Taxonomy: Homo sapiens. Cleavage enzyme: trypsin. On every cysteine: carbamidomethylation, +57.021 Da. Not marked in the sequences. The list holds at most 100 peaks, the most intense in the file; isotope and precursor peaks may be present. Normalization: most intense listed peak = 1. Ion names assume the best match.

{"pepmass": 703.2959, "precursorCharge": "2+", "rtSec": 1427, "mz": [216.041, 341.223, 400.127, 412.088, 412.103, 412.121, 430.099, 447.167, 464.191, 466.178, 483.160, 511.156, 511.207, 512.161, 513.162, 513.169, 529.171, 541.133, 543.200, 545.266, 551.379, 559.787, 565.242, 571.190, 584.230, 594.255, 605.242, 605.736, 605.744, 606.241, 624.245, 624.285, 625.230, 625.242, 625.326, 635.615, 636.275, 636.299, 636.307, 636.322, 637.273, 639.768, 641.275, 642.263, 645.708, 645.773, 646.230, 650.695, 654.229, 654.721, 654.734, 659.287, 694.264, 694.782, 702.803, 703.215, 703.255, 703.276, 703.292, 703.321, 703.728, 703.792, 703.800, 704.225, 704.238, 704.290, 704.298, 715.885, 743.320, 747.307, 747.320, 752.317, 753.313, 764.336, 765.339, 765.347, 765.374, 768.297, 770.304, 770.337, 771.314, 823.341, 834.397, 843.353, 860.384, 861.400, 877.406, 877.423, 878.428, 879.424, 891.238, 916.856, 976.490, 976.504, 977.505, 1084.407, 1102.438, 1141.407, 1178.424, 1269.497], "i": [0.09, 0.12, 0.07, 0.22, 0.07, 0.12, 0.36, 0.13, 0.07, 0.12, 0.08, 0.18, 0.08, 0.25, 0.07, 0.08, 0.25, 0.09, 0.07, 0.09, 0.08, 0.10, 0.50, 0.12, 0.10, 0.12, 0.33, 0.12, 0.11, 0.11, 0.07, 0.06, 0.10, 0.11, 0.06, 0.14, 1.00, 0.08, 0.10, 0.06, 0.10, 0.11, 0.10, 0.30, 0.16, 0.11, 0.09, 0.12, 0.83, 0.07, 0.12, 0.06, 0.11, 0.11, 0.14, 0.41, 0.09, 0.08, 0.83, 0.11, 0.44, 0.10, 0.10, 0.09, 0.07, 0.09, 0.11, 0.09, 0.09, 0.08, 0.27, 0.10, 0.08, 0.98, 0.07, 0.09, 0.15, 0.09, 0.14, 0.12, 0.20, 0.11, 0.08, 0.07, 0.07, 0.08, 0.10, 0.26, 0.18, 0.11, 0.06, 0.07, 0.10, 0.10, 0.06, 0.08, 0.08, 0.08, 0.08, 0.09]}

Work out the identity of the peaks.
464.191: y3
565.242: y4
636.275: y5
764.336: y6
877.423: y7
976.490: y8
430.099: b3
529.171: b4
642.263: b5
770.304: b6
1102.438: b9
447.167: y3-NH3
747.307: y6-NH3
860.384: y7-NH3
412.088: b3-H2O
511.156: b4-H2O
624.245: b5-H2O
752.317: b6-H2O
823.341: b7-H2O
1084.407: b9-H2O
694.782: p-NH3++
703.292: p++
400.127: internal-GY[Phospho]V
216.041: Imm-Y(ph)
703.792: p++ 13C
753.313: b6-H2O 13C
765.339: y6 13C
878.428: y7 13C
879.424: y7 13C2

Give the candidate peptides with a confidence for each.
1. EGY[Phospho]VLQATCER (prob. 99%)

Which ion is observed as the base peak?
The identity of the m/z 636.275 peak is y5: the last 5 residues (ATCER), charge 1+.